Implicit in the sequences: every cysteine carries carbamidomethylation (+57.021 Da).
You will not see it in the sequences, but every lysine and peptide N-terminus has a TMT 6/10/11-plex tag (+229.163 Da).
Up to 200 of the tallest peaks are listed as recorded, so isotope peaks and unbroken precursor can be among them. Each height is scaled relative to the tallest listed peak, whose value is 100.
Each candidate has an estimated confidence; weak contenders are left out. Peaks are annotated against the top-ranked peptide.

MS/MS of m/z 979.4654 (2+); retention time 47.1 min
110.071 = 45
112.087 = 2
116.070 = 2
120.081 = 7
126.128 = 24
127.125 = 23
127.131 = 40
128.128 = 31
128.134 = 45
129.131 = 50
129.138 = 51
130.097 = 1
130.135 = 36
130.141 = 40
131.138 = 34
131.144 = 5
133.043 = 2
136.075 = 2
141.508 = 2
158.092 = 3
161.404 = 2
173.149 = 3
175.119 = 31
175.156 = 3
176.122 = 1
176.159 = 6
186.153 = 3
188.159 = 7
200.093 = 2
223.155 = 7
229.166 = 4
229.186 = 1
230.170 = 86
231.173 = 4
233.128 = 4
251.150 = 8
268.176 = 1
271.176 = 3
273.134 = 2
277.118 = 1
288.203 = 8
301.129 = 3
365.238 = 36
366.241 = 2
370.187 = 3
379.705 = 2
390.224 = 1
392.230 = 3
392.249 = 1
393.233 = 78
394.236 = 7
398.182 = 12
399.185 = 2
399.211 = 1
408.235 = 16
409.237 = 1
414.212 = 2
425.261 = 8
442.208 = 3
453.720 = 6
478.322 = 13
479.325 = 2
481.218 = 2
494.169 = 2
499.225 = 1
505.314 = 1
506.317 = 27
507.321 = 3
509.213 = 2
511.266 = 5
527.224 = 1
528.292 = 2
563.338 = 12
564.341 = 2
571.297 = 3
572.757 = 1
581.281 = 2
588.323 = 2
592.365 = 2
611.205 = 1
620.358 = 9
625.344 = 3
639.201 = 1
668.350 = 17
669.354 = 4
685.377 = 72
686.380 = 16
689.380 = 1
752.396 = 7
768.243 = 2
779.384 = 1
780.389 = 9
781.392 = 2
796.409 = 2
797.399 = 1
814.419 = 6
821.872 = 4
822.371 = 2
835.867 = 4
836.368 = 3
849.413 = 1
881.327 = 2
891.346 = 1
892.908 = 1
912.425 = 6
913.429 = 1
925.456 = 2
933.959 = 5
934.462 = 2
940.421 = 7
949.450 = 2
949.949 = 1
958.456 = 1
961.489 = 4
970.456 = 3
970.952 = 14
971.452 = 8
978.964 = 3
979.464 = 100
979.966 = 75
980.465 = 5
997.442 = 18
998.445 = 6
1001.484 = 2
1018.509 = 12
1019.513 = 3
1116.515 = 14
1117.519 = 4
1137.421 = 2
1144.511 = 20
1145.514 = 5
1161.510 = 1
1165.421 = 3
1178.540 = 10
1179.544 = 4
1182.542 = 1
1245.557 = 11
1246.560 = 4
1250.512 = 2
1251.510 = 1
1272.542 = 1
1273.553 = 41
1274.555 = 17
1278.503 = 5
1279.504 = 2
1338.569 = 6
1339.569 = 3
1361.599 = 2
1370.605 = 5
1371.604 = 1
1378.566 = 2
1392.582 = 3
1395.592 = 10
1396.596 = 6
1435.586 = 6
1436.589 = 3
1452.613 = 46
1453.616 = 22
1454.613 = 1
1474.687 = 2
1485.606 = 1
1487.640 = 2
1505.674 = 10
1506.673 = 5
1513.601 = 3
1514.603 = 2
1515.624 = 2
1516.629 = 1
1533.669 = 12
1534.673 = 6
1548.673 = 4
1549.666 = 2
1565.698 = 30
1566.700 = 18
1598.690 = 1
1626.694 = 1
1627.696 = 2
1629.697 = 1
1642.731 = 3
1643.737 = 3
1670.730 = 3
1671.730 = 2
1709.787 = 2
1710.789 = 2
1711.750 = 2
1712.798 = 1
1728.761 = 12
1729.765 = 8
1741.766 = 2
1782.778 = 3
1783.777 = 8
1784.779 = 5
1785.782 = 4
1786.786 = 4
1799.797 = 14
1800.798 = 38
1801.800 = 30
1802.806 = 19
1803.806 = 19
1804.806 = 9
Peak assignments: 175.12 = y1+; 288.20 = y2+; 425.26 = y3+; 588.32 = y4+; 685.38 = y5+; 814.42 = y6+; 961.49 = y7+; 1018.51 = y8+; 1178.54 = y9+; 1338.57 = y10+; 1395.59 = y11+; 1452.61 = y12+; 1565.70 = y13+; 393.23 = b1+; 506.32 = b2+; 563.34 = b3+; 620.36 = b4+; 780.39 = b5+; 940.42 = b6+; 997.44 = b7+; 1144.51 = b8+; 1273.55 = b9+; 1370.61 = b10+; 1533.67 = b11+; 1670.73 = b12+; 835.87 = b12++; 158.09 = y1-NH3+; 271.18 = y2-NH3+; 408.24 = y3-NH3+; 571.30 = y4-NH3+; 668.35 = y5-NH3+; 796.41 = y6-H2O+; 797.40 = y6-NH3+; 1001.48 = y8-NH3+; 1161.51 = y9-NH3+; 1378.57 = y11-NH3+; 1435.59 = y12-NH3+; 1548.67 = y13-NH3+; 365.24 = a1+; 478.32 = a2+; 592.37 = a4+; 752.40 = a5+; 912.43 = a6+; 1116.52 = a8+; 1245.56 = a9+; 1505.67 = a11+; 1642.73 = a12+; 970.46 = precursor-H2O++; 970.95 = precursor-NH3++; 979.46 = precursor++; 223.16 = internal HI-CO; 251.15 = internal HI; 273.13 = internal YH-CO; 277.12 = internal FE; 301.13 = internal YH; 398.18 = internal PYH; 414.21 = internal YHI; 494.17 = internal CGFE; 511.27 = internal PYHI; 527.22 = internal EPYH; 110.07 = immonium H; 112.09 = immonium R-NH3; 120.08 = immonium F; 133.04 = immonium C(cam); 136.08 = immonium Y; 230.17 = tag ion; 126.13 = tag reporter; 127.13 = tag reporter; 127.13 = tag reporter; 128.13 = tag reporter; 128.13 = tag reporter; 129.13 = tag reporter; 129.14 = tag reporter; 130.14 = tag reporter; 130.14 = tag reporter; 131.14 = tag reporter; 131.14 = tag reporter; 176.12 = y1+ iso1; 231.17 = tag ion iso1; 366.24 = a1+ iso1; 394.24 = b1+ iso1; 399.19 = internal PYH iso1; 409.24 = y3-NH3+ iso1; 479.33 = a2+ iso1; 507.32 = b2+ iso1; 564.34 = b3+ iso1; 669.35 = y5-NH3+ iso1; 686.38 = y5+ iso1; 781.39 = b5+ iso1; 836.37 = b12++ iso1; 913.43 = a6+ iso1; 971.45 = precursor-NH3++ iso1; 979.97 = precursor++ iso1; 980.47 = precursor++ iso2; 998.45 = b7+ iso1; 1019.51 = y8+ iso1; 1117.52 = a8+ iso1; 1145.51 = b8+ iso1; 1179.54 = y9+ iso1; 1246.56 = a9+ iso1; 1274.56 = b9+ iso1; 1339.57 = y10+ iso1; 1371.60 = b10+ iso1; 1396.60 = y11+ iso1; 1436.59 = y12-NH3+ iso1; 1453.62 = y12+ iso1; 1454.61 = y12+ iso2; 1506.67 = a11+ iso1; 1534.67 = b11+ iso1; 1549.67 = y13-NH3+ iso1; 1566.70 = y13+ iso1; 1643.74 = a12+ iso1; 1671.73 = b12+ iso1
First choice: YIGGCCGFEPYHIR
Confidence in the match: 0.99
Calculated mass: 1956.9178 Da; Error: -0.8 ppm; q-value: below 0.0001; Order not shown by the fragments: none

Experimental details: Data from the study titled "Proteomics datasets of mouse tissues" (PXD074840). This sample is of Mus musculus origin. Experimental condition: strain: C57BL/6N; sex: male and female mixed in TMT set. Peptides were generated by digestion with trypsin. Fragmentation by HCD; spectra measured on Orbitrap Exploris 240.